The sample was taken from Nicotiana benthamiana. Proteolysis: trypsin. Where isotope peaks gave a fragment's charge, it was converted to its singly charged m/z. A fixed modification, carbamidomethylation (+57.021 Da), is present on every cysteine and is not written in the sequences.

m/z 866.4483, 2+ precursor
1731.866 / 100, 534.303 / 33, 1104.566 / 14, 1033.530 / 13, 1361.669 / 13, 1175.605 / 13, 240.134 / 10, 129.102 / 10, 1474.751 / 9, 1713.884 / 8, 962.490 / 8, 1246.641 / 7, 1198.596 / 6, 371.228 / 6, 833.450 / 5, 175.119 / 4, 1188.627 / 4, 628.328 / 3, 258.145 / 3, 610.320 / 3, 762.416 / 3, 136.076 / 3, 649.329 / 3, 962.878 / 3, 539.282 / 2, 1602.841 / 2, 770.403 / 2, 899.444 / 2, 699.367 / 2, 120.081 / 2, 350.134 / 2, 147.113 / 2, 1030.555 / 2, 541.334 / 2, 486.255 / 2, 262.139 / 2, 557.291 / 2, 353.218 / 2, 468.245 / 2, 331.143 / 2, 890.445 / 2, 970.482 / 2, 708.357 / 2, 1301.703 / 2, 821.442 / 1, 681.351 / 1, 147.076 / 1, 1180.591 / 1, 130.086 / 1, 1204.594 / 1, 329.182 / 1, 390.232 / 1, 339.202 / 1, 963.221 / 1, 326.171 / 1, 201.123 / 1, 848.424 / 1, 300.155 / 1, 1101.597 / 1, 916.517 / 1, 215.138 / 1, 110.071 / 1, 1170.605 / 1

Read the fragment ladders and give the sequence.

The neutral mass calculated from the precursor m/z 866.4483 and charge 2+ is 1730.882 Da.

y ladder as read from the C-terminus, with water plus a proton (19.018) as the base:
y1 175.119: +156.101 = R
y(n) 534.303: +359.184 = a gap (residues unknown)
y(n) 649.329: +115.026 = D
y(n) 762.416: +113.087 = L/I
y(n) 833.450: +71.034 = A
y(n) 962.490: +129.040 = E
y(n) 1033.530: +71.040 = A
y(n) 1104.566: +71.036 = A
y(n) 1175.605: +71.039 = A
y(n) 1246.641: +71.036 = A
y(n) 1361.669: +115.028 = D
y(n) 1474.751: +113.082 = L/I
y(n) 1602.841: +128.090 = K
From the last y ion to the whole peptide (MH+): 129.05 = E

b ions read from the N-terminal end; the starting point is a proton (1.007):
b2 258.145: +257.138 = perhaps E + K, or R + T (order unknown)
b3 371.228: +113.083 = L/I
b4 486.255: +115.027 = D
b5 557.291: +71.036 = A
b6 628.328: +71.037 = A
b7 699.367: +71.039 = A
b8 770.403: +71.036 = A
b9 899.444: +129.041 = E
b10 970.482: +71.038 = A
b12 1198.596: +228.114 = perhaps D + L/I, or E + V (order unknown)

Together the steps give EKLDAAAAEALD(359.184 Da)R, with each open stretch written as its mass. Read L as L or I.

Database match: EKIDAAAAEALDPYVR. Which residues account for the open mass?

359.184: PYV, 359.185 by calculation
Whole peptide: calculated 1730.884 Da, measured 1730.882.

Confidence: 99%
Assigned peaks: {"y1 +R": 175.119, "y4 +PYV": 534.303, "y5 +D": 649.329, "y6 +L": 762.416, "y7 +A": 833.450, "y8 +E": 962.490, "y9 +A": 1033.530, "y10 +A": 1104.566, "y11 +A": 1175.605, "y12 +A": 1246.641, "y13 +D": 1361.669, "y14 +I": 1474.751, "y15 +K": 1602.841, "b2 +EK": 258.145, "b3 +I": 371.228, "b4 +D": 486.255, "b5 +A": 557.291, "b6 +A": 628.328, "b7 +A": 699.367, "b8 +A": 770.403, "b9 +E": 899.444, "b10 +A": 970.482, "b12 +LD": 1198.596, "b2-H2O": 240.134, "b3-H2O": 353.218, "b4-H2O": 468.245, "b5-H2O": 539.282, "b6-H2O": 610.320, "b12-H2O": 1180.591, "a12": 1170.605, "IDA internal": 300.155, "LDP internal": 326.171, "imm(Y)": 136.076}